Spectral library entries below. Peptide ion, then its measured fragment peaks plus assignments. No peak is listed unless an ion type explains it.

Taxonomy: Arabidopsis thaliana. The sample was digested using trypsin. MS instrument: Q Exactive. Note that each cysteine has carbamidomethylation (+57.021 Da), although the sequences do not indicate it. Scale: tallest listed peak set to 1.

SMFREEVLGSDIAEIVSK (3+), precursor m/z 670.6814
333.213   0.120 "y3"
446.301   0.087 "y4"
522.252   0.031 "b4"
562.262   0.056 "internal FREE"
575.342   0.140 "y5"
646.380   0.485 "y6"
651.296   0.040 "b5"
759.454   0.127 "y7"
780.338   0.768 "b6"
851.410   0.167 "a7"
874.488   0.134 "y8"
879.406   1.000 "b7"
961.519   0.166 "y9"
964.494   0.114 "a8"
992.486   0.302 "b8"
1000.542   0.088 "y10-H2O"
1018.546   0.476 "y10"
1049.515   0.216 "b9"
1131.628   0.106 "y11"
1251.572   0.540 "b11"
ID confidence: very strong

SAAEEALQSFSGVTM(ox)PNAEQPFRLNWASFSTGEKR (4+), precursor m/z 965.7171
470.186   0.011 "b5-H2O"
488.197   0.015 "b5"
541.228   0.026 "b6-H2O"
559.235   0.039 "b6"
654.312   0.014 "b7-H2O"
672.317   0.030 "b7"
677.353   0.015 "y6"
779.063   0.051 "y20+++"
800.382   0.011 "b8"
824.424   0.012 "y7"
887.408   0.019 "b9"
898.472   0.104 "y15++"
911.457   0.036 "y8"
953.498   0.012 "y16-H2O++"
962.497   0.059 "y16++"
982.500   0.019 "y9"
1016.468   0.014 "b10-H2O"
1027.020   0.067 "y17++"
1062.532   0.087 "y18++"
1119.553   0.053 "y19++"
1159.565   0.099 "y20-NH3++"
1168.085   1.000 "y20++"
1209.600   0.037 "y21-CH4SO++"
1241.600   0.120 "y21++"
1260.126   0.155 "y22-CH4SO++"
1282.610   0.031 "y11"
1292.130   0.312 "y22++"
1370.176   0.097 "y24++"
1381.683   0.063 "y25-CH4SO++"
1413.686   0.175 "y25++"
1487.216   0.055 "y26++"
ID confidence: very strong

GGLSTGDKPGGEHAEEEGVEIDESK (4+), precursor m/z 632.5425
478.215   0.403 "y4"
549.242   0.058 "internal PGGEHA"
591.299   0.394 "y5"
697.317   0.280 "b15++"
702.333   0.172 "y6-H2O"
704.657   0.119 "y20+++"
720.345   0.750 "y6"
738.341   0.181 "y21+++"
761.842   0.172 "b16++"
767.354   0.631 "y22+++"
819.406   0.052 "y7"
826.365   0.223 "b17++"
829.374   0.051 "y15++"
845.864   0.213 "b18-H2O++"
854.879   1.000 "b18++"
876.436   0.184 "y8"
897.400   0.128 "y17-H2O++"
904.412   0.155 "b19++"
906.403   0.691 "y17++"
1005.472   0.133 "y9"
1056.485   0.164 "b12"
1134.518   0.072 "y10"
1263.563   0.156 "y11"
1334.597   0.234 "y12"
ID confidence: very strong